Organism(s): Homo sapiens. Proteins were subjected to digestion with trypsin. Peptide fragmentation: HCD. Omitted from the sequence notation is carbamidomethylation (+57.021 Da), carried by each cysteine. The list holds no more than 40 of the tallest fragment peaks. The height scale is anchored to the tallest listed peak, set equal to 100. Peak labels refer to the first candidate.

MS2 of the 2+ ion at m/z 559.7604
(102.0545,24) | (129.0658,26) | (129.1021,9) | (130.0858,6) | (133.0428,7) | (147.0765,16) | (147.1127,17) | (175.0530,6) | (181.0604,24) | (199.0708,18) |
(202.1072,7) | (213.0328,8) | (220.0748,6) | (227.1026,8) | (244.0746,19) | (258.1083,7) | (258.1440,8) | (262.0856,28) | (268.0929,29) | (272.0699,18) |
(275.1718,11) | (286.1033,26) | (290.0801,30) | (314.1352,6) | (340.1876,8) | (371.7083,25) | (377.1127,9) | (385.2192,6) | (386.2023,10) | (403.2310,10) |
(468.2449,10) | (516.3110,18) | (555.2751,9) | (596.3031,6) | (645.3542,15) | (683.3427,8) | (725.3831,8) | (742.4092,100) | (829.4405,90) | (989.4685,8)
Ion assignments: 102.05 a1, 129.10 y1-H2O, 130.09 y1-NH3, 133.04 immonium C(cam), 147.11 y1, 227.10 internal-PE, 258.14 y2-NH3, 262.09 a2, 272.07 b2-H2O, 275.17 y2, 290.08 b2, 314.14 internal-SPE, 340.19 internal-PEL, 371.71 y6^2, 377.11 b3, 385.22 y3-H2O, 386.20 y3-NH3, 403.23 y3, 468.24 internal-PELQ, 516.31 y4, 596.30 internal-PELQQ, 645.35 y5, 725.38 y6-NH3, 742.41 y6, 829.44 y7, 989.47 y8
First choice: (+42.01)-SCSPELQQK
How sure: 0.99
Also possible: nothing close
Formula: C45H75N13O18S
Mass error: -1.0 ppm
Matched intensity: 70%
Protein match: Carbonyl reductase [NADPH] 1 (CBR1, P16152)
Position in protein: 149-157
Observed mass: 1117.506 Da